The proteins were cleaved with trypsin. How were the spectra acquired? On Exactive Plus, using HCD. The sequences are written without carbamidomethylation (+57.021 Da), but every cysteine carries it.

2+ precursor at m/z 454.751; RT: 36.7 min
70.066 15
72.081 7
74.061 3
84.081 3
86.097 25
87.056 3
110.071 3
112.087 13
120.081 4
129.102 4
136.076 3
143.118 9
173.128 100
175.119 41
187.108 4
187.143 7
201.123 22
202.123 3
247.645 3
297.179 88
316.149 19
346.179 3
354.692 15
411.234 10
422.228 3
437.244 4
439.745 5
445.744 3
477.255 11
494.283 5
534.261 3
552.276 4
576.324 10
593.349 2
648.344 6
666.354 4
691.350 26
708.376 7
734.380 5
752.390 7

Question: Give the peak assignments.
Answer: y1 (175.119); y3 (494.283); y4 (593.349); y4^2 (297.179); y5 (708.376); y5^2 (354.692); y6^2 (411.234); b2 (201.123); b3 (316.149); b6 (734.380); y3-17 (477.255); y4-17 (576.324); y5-17 (691.350); y5-17^2 (346.179); a2 (173.128); p-18^2 (445.744); V immonium (72.081); L/I immonium (86.097); R-17 immonium (112.087); Y immonium (136.076)

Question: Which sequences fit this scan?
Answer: SLDVYRR
Match confidence: 0.98
Runners-up: -